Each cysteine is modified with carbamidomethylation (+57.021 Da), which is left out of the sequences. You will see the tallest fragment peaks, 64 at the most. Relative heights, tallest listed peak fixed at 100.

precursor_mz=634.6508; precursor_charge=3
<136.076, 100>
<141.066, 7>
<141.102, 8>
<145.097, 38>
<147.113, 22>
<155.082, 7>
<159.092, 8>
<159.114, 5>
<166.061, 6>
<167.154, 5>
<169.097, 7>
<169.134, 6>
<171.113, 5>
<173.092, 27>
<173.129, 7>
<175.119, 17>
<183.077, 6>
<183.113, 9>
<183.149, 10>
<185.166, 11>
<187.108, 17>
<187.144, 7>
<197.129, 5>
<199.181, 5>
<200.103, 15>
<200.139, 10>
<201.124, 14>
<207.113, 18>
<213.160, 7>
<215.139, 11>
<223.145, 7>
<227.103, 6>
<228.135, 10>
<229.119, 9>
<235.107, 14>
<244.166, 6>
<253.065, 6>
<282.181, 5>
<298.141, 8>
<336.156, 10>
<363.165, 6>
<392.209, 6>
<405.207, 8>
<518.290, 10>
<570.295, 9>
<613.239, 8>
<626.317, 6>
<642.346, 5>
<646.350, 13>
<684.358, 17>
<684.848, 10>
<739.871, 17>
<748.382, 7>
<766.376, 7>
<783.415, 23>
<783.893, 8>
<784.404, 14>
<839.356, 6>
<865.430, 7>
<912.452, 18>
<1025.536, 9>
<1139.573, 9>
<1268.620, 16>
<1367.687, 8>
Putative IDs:
1. TAYAQVENLEHQLTER, 99%
Modifications: none; Formula: C81H128N24O29; Calculated mass: 1900.9279 Da; Error: +1.4 ppm; Cleavages seen: 13 of 15; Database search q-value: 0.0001; Observed mass: 1900.931 Da
Labelled peaks: immonium Y at 136.076; a2 at 145.097; b2-H2O at 155.082; b2 at 173.092; y1 at 175.119; internal-LT-CO at 187.144; internal-LT-H2O at 197.129; internal-AQ at 200.103; internal-QV-CO at 200.139; internal-VE-CO at 201.124; internal-AY-CO at 207.113; internal-LT at 215.139; internal-QV at 228.135; internal-VE at 229.119; internal-AY at 235.107; b3 at 336.156; internal-YAQ at 363.165; y6^2+ at 392.209; y3 at 405.207; y4 at 518.290; y9^2+ at 570.295; y5 at 646.350; y11^2+ at 684.358; y12-NH3^2+ at 739.871; y12^2+ at 748.382; y6-NH3 at 766.376; y6 at 783.415; y13^2+ at 783.893; y14^2+ at 865.430; y7 at 912.452; y8 at 1025.536; y9 at 1139.573; y10 at 1268.620; y11 at 1367.687

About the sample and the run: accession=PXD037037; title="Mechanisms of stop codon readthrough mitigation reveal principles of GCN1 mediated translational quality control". Species in the dataset: Caenorhabditis elegans and Homo sapiens. Proteins were cut into peptides with trypsin. Recorded with HCD fragmentation (instrument: Q Exactive HF).